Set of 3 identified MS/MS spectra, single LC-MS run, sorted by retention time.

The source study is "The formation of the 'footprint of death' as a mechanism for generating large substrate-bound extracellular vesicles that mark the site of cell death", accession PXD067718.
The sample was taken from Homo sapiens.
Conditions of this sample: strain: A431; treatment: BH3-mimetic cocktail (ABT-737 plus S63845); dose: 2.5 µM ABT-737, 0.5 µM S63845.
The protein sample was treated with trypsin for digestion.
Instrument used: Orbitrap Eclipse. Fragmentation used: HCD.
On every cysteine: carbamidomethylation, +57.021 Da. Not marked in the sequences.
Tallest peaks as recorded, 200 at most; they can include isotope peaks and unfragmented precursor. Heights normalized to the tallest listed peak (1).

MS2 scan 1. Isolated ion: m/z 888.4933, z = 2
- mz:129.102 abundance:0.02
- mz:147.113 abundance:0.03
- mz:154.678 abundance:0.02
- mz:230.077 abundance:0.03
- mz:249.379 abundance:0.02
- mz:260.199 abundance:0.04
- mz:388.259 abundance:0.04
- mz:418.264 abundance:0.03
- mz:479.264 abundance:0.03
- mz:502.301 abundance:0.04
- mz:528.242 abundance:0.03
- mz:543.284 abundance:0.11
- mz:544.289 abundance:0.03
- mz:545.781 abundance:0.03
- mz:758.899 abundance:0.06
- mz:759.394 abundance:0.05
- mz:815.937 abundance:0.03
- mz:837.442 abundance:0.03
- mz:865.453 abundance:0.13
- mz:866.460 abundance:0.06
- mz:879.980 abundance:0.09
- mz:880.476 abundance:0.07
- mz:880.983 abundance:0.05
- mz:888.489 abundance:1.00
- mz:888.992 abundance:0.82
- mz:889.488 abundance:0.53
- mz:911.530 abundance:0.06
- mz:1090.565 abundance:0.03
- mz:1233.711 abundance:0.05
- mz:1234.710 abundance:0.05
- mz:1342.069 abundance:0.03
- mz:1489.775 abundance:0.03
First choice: RKEEPPQPQLANGALK, probability 0.90
Backbone bonds with an ion: 7 of 15
Order taken from the database: R1-E4, P5-Q7, P8-Q9, L10-A11, G13-A14
Fragment ions: y1 (147.113); y2 (260.199); y4 (388.259); y5 (502.301); y9 (911.530); y12 (1233.711); b4 (543.284); b7 (865.453); b9 (1090.565); b9^2 (545.781); b14^2 (758.899); y1-H2O (129.102); parent-NH3^2 (879.980); parent^2 (888.489); b4 isotope (544.289); b7 isotope (866.460); parent-NH3^2 isotope (880.476); parent-NH3^2 2nd isotope (880.983); parent^2 isotope (888.992); parent^2 2nd isotope (889.488); y12 isotope (1234.710)

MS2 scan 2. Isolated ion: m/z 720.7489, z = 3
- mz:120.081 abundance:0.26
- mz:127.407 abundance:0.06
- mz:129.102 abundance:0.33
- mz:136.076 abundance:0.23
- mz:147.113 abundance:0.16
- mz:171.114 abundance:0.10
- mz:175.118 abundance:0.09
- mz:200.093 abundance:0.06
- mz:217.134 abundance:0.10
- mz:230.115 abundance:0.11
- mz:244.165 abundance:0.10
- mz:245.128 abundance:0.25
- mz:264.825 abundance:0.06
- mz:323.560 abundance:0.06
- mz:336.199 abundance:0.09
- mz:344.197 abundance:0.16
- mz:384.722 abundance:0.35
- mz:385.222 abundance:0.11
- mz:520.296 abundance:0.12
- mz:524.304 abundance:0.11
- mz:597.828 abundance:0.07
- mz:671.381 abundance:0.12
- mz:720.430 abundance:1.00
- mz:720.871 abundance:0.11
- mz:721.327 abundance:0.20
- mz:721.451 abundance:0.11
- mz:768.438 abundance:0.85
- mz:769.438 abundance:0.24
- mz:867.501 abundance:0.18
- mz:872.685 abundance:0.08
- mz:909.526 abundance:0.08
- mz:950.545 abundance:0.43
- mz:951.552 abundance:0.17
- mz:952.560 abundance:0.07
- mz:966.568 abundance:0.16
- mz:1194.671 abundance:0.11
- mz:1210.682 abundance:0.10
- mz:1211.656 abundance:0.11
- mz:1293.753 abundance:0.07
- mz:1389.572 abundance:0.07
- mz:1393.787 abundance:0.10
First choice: TQLSRPPAVPFVVPPTLQGR, probability 0.90
Backbone bonds with an ion: 9 of 19
Order taken from the database: T1-Q2, S4-V9, P15-G19
Fragment ions: y1 (175.118); y6 (671.381); y6^2 (336.199); y7 (768.438); y7^2 (384.722); y8 (867.501); y9 (966.568); y11 (1210.682); y17^2 (909.526); b2 (230.115); b9 (950.545); b10^2 (524.304); b11 (1194.671); b11^2 (597.828); b12 (1293.753); int(AV) (171.114); int(PF-CO) (217.134); int(PF) (245.128); int(VPF) (344.197); immonium F (120.081); y7^2 isotope (385.222); y7 isotope (769.438); b9 isotope (951.552); b9 2nd isotope (952.560)

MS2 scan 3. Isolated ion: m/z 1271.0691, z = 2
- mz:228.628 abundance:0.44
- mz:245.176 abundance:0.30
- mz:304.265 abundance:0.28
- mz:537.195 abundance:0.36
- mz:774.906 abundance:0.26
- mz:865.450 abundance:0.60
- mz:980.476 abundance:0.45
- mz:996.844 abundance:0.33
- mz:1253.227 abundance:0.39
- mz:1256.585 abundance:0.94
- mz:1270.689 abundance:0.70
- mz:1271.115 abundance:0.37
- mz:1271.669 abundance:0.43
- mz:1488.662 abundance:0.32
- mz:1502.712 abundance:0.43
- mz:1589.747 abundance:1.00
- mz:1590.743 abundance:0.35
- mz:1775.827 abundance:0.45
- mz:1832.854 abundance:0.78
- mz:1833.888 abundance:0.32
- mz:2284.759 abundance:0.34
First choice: TEAEMFGWSFVFEDFVSDELR, probability 0.90
Backbone bonds with an ion: 7 of 20
Order taken from the database: T1-F6, F10-V11, F12-E13, F15-R21
Fragment ions: y7 (865.450); y8 (980.476); y10 (1256.585); y12 (1502.712); y13 (1589.747); y14 (1775.827); y15 (1832.854); y13 isotope (1590.743)